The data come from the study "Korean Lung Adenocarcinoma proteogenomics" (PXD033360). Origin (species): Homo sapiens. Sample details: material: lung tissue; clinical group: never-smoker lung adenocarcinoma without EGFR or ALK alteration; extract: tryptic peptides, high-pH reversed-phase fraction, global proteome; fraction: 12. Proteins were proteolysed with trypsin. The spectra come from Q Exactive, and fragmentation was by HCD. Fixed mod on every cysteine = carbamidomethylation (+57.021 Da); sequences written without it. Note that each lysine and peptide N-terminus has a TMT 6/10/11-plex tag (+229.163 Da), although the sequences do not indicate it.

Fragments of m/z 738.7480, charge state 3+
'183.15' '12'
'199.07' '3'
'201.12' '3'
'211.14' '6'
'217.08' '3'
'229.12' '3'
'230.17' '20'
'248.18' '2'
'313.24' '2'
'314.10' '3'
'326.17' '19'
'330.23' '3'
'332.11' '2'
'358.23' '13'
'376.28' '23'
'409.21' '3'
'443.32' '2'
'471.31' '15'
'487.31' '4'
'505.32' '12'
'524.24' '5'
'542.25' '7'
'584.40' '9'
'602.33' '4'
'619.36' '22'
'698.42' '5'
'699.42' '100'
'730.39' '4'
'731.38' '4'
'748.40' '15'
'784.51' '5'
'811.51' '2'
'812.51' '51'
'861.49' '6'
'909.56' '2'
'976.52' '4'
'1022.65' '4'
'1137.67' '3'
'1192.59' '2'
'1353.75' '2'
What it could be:
- QLLDLPLDTDLENEK, probability 0.99
Formula: C92[13C]8H166N20[15N]2O33; Monoisotopic mass: 2213.2197 Da; Mass error: +1.1 ppm; Explained intensity: 95%; Cleavages seen: 14 of 14; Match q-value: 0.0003; Precursor neutral mass: 2213.222 Da; Order taken from the database: none
Interpreted peaks: {"376.28": "y1", "505.32": "y2", "619.36": "y3", "748.40": "y4", "861.49": "y5", "976.52": "y6", "1192.59": "y8", "358.23": "b1", "471.31": "b2", "584.40": "b3", "699.42": "b4", "812.51": "b5", "909.56": "b6", "1022.65": "b7", "1137.67": "b8", "1353.75": "b10", "487.31": "y2-H2O", "602.33": "y3-NH3", "730.39": "y4-H2O", "731.38": "y4-NH3", "330.23": "a1", "443.32": "a2", "784.51": "a5", "183.15": "internal LP-CO", "199.07": "internal DT-H2O", "201.12": "internal LD-CO", "211.14": "internal LP", "217.08": "internal DT", "229.12": "internal LD", "314.10": "internal DTD-H2O", "326.17": "internal DLP", "332.11": "internal DTD", "542.25": "internal PLDTD", "230.17": "cleaved tag"}